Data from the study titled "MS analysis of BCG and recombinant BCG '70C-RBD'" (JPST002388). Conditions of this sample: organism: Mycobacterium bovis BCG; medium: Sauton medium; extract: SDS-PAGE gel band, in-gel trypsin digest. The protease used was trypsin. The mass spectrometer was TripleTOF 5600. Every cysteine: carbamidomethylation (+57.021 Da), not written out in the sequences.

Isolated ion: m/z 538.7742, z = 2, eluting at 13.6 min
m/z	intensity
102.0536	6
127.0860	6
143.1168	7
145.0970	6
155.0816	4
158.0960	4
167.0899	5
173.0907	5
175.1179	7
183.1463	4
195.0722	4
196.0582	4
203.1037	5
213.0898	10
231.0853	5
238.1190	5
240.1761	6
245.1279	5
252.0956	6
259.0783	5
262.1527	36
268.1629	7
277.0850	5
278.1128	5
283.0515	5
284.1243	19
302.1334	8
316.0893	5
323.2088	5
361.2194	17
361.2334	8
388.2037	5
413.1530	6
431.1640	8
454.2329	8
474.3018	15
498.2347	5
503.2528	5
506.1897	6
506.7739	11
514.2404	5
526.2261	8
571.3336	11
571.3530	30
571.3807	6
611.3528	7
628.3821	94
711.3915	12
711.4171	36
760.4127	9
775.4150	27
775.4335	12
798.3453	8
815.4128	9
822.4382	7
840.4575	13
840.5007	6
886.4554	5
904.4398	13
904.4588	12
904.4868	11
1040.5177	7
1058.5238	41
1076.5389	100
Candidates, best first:
- ATEM(+15.99)GPLVSR	0.99
Precursor mass error: +0.6 ppm
Explained intensity: 64%
Cleavages seen: 9 of 9
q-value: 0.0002
Neutral mass: 1075.534 Da
Order not fixed by the main ion series: none
Identified fragments:
102.0536	6	imm E
127.0860	6	?
143.1168	7	?
145.0970	6	a2
155.0816	4	b2-H2O
158.0960	4	?
167.0899	5	?
173.0907	5	b2
175.1179	7	y1
183.1463	4	?
195.0722	4	?
196.0582	4	?
203.1037	5	?
213.0898	10	?
231.0853	5	?
238.1190	5	?
240.1761	6	?
245.1279	5	y2-NH3
252.0956	6	?
259.0783	5	?
262.1527	36	y2
268.1629	7	int. GPL
277.0850	5	int. EM(+15.99)
278.1128	5	?
283.0515	5	?
284.1243	19	b3-H2O
302.1334	8	b3
316.0893	5	?
323.2088	5	?
361.2194	17	y3
361.2334	8	?
388.2037	5	y7++
413.1530	6	?
431.1640	8	b4-H2O
454.2329	8	?
474.3018	15	y4
498.2347	5	?
503.2528	5	y9++
506.1897	6	b5
506.7739	11	precursor-CH4SO++
514.2404	5	?
526.2261	8	?
571.3336	11	?
571.3530	30	y5
571.3807	6	?
611.3528	7	y6-NH3
628.3821	94	y6
711.3915	12	?
711.4171	36	y7-CH4SO
760.4127	9	?
775.4150	27	y7
775.4335	12	?
798.3453	8	?
815.4128	9	b8
822.4382	7	?
840.4575	13	y8-CH4SO
840.5007	6	?
886.4554	5	y8-H2O
904.4398	13	?
904.4588	12	y8
904.4868	11	?
1040.5177	7	?
1058.5238	41	?
1076.5389	100	precursor